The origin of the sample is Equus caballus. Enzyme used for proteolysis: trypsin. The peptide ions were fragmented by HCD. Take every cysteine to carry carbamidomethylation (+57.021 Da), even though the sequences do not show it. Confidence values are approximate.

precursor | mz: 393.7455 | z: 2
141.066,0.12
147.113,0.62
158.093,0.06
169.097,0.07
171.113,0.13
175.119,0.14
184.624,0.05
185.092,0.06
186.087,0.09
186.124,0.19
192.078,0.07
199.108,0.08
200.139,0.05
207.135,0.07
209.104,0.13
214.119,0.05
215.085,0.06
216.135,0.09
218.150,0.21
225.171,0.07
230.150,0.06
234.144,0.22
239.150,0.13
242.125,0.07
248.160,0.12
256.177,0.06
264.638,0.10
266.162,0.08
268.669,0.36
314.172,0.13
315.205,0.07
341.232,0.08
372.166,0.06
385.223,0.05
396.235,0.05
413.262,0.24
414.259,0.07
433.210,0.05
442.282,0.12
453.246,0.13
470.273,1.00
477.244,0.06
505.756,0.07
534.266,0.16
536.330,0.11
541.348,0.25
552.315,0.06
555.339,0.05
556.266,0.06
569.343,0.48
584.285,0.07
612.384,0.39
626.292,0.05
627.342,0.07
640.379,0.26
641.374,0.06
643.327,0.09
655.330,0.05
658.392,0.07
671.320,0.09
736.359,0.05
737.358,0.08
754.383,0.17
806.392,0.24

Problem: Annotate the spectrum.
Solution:
mz,ion
147.11,y1 +K
218.15,y2 +A
341.23,b3 +RIA
470.27,b4 +E
569.34,b5 +V
640.38,b6 +A
200.14,y2-H2O
453.25,b4-NH3
552.32,b5-NH3
541.35,a5
612.38,a6
314.17,internal IAE

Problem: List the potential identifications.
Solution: RIAEVAK
P(correct): 90%

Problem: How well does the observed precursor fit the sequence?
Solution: Compared with the calculated m/z (393.7452), the error amounts to +0.6 ppm.

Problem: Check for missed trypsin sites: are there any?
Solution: The enzyme failed to cut after R1, giving a count of 1.